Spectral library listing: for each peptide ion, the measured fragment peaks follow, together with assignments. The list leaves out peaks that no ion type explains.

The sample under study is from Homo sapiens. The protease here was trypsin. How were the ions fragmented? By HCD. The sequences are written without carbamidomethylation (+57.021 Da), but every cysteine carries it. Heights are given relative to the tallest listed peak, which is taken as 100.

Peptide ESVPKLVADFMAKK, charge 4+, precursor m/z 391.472
<peaks>
102.055 / 5 (a1)
104.053 / 13 (M immonium)
120.081 / 76 (F immonium)
129.102 / 100 (y1-H2O)
130.086 / 7 (y1-NH3)
147.112 / 14 (y1)
275.207 / 17 (y2)
312.682 / 23 (y5 2+)
331.177 / 4 (internal-MAK)
339.238 / 11 (internal-PKL)
346.244 / 25 (y3)
405.711 / 4 (y7 2+)
416.574 / 9 (y11 3+)
455.246 / 4 (y8 2+)
477.285 / 27 (y4)
624.363 / 28 (y5)
636.370 / 7 (b6-H2O)
739.373 / 12 (y6)
810.418 / 7 (y7)
</peaks>
Confidence in the match: 99%